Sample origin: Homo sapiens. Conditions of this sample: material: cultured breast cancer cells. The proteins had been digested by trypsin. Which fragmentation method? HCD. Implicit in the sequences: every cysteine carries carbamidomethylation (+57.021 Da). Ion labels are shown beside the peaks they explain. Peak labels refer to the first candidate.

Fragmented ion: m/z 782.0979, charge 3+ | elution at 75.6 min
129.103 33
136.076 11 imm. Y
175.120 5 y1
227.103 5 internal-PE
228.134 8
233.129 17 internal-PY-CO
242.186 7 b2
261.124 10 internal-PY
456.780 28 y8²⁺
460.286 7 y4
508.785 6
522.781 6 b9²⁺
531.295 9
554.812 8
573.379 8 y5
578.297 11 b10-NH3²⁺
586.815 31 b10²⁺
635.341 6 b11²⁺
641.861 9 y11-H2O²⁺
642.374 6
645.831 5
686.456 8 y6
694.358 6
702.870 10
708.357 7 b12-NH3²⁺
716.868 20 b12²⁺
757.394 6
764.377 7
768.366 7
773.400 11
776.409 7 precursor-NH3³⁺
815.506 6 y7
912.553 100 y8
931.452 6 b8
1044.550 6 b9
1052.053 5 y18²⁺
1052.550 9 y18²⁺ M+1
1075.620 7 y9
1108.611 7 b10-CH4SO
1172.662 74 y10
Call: LKDNKQM(ox)GLQPYPEILVVSR
Est. probability: 0.99
Calculated monoisotopic mass: 2343.2621 Da
Matched intensity: 78%
Cleavages seen: 11 of 19
From protein: Receptor-interacting serine/threonine-protein kinase 2 (RIPK2, O43353)
Location: 509-528
Precursor neutral mass: 2343.272 Da
Order taken from the database: L1-K2, D3-G8, V17-S19